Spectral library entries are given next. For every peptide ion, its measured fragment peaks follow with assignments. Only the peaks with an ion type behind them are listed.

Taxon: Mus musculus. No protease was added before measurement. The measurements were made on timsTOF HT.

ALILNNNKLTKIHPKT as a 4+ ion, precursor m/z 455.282
248.163	17	y(2)
345.214	86	y(3)
464.264	32	y(4)-H2O
507.634	50	y(13)³⁺
695.892	29	y(12)-NH3²⁺
704.410	100	y(12)²⁺
723.455	35	y(6)
760.947	83	y(13)²⁺
824.499	35	y(7)
937.577	17	y(8)
1065.675	18	y(9)
Assignment confidence: 0.99

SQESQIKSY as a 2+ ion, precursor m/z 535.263
216.097	20	b(2)
269.113	14	y(2)
327.126	14	b(3)-H2O
328.111	9	b(3)-NH3
329.183	8	SQI internal
345.140	39	b(3)
397.209	74	y(3)
414.161	5	b(4)-H2O
432.171	8	b(4)
457.279	12	SQIK internal
458.224	22	ESQI internal
482.740	16	y(8)-H2O²⁺
510.292	34	y(4)
526.754	14	precursor-NH3²⁺
542.225	11	b(5)-H2O
560.232	13	b(5)
638.352	10	y(5)
645.324	5	a(6)
673.315	13	b(6)
725.384	64	y(6)
836.416	19	y(7)-H2O
854.428	100	y(7)
965.457	13	y(8)-NH3
Assignment confidence: 0.99